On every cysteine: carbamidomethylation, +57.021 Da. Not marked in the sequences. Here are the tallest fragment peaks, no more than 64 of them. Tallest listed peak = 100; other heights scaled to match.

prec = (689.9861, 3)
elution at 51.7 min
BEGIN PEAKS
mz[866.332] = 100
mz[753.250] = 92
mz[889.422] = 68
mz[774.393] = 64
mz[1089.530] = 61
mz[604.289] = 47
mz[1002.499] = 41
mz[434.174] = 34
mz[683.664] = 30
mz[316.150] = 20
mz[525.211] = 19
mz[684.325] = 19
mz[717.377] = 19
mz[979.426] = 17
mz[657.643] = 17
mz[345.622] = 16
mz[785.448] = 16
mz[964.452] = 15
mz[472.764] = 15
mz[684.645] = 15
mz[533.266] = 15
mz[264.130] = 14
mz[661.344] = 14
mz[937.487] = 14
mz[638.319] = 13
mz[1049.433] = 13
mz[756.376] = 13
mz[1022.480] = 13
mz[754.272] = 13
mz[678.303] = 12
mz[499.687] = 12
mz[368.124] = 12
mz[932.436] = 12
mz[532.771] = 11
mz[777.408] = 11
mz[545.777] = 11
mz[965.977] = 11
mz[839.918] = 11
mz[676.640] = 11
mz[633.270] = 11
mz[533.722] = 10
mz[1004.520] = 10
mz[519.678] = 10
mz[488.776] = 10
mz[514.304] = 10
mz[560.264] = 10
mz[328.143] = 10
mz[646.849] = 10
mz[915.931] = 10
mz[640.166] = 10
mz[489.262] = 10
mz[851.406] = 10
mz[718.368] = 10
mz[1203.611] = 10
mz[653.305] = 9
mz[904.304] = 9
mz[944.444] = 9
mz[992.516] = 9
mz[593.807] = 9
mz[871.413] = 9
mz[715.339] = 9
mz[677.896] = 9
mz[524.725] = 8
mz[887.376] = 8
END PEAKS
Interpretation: KNS[Phospho]DNNLLSLDGLDNEVK (confidence 99%)
Chemical formula: C82H139N24O36P
Calculated monoisotopic mass: 2066.9521 Da
Precursor mass error: -7.6 ppm
Explained intensity: 53%
Backbone bonds with an ion: 9 of 17
Source protein: Trafficking protein particle complex subunit 8 (TRAPPC8, Q9Y2L5)
Position in protein: 271-288
Protein's organism: Homo sapiens
Specificity: one end was not made by the enzyme
Order not fixed by the main ion series: K1-N6, N15-K18
Matched peaks: int(SLD) 316.15, b6-H3PO4++ 328.14, b6-H2O++ 368.12, y4 489.26, b9-H2O++ 524.73, b9-NH3++ 525.21, b9++ 533.72, y5 604.29, y6 717.38, b6 753.25, y7-H2O 756.38, y7 774.39, b7 866.33, y8-H2O 871.41, y8 889.42, b8 979.43, y9 1002.50, b9-NH3 1049.43, y10 1089.53

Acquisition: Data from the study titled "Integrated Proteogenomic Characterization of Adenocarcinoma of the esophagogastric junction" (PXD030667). In terms of species, the sample is from Homo sapiens. Proteins were subjected to digestion with trypsin. Spectrometer: autoflex.